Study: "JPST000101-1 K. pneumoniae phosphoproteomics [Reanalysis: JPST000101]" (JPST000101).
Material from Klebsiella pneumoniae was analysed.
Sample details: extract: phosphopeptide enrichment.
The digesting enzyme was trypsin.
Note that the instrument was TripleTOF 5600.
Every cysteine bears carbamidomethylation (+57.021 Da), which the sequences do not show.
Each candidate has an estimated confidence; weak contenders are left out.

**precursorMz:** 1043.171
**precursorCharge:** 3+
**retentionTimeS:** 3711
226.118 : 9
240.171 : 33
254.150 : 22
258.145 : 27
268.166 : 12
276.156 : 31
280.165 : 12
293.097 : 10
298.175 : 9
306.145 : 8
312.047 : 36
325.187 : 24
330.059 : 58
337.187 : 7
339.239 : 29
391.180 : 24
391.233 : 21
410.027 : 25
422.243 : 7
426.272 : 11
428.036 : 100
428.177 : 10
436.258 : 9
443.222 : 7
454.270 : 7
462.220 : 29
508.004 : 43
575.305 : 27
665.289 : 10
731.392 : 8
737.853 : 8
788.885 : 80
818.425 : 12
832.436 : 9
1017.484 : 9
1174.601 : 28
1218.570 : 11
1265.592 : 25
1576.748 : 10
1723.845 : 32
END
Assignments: none made
Match: no peptide assigned
Neutral mass: 3126.491 Da